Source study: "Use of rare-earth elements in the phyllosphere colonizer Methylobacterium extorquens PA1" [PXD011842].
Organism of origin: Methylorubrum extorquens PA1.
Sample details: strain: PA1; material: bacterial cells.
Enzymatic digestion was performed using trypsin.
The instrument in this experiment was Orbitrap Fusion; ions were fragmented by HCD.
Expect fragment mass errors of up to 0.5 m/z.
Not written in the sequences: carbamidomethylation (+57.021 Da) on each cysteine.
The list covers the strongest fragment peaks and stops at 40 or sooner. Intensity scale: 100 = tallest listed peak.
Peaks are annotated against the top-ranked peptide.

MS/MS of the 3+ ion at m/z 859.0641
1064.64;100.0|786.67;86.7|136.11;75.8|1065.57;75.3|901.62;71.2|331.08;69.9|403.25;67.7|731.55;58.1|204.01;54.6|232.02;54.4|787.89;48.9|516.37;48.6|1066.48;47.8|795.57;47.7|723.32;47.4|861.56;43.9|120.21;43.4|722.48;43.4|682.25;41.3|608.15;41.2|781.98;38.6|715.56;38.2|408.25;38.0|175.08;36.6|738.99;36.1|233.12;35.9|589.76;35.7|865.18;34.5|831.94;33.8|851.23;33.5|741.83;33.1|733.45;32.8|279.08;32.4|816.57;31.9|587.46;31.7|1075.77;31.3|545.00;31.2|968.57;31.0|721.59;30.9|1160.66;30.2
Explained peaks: 175.08 -> y1, 403.25 -> y3, 516.37 -> y4, 587.46 -> y5, 715.56 -> y6, 786.67 -> y7, 901.62 -> y8, 1064.64 -> y9, 232.02 -> b2, 331.08 -> b3, 861.56 -> b7, 204.01 -> a2, 136.11 -> imm Y, 1065.57 -> y9 M+1
Matches:
- CAVIEQCTYDGTIYDAQAIVER - near certain, 99%
Calculated mass: 2574.1730 Da
Precursor mass error: -1.0 ppm
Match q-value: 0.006
Measured neutral mass: 2574.170 Da
Order not fixed by the main ion series: C1-A2, I4-C7, T8-I13, V20-E21